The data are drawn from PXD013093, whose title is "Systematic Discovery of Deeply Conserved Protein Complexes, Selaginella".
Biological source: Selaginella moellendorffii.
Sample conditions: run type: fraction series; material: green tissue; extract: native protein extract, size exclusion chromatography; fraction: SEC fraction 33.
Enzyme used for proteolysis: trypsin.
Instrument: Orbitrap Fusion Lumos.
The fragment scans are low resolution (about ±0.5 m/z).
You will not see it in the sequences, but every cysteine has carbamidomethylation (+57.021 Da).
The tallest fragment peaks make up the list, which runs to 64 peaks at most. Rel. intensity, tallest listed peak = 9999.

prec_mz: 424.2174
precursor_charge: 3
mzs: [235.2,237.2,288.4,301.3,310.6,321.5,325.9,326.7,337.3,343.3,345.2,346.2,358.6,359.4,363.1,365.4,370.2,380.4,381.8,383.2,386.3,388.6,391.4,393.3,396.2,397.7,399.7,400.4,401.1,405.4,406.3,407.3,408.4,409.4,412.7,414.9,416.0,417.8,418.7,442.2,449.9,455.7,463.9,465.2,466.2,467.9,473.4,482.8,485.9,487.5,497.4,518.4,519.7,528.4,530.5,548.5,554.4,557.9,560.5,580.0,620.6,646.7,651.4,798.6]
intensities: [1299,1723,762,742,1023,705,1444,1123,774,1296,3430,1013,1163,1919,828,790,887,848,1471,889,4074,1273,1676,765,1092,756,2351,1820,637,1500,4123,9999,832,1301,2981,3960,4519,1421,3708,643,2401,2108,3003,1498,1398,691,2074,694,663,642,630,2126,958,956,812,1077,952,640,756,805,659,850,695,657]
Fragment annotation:
y2	288.4
y3	345.2
y4	473.4
y5	620.6
y6²⁺	359.4
b4	407.3
b5	554.4
b6	651.4
b7	798.6
b8²⁺	463.9
precursor-H2O³⁺	418.7
b4 M+1	408.4
First choice: GPDHFPFQGLR - 0.98
Calculated monoisotopic mass: 1269.6255 Da | Bonds covered: 6 of 10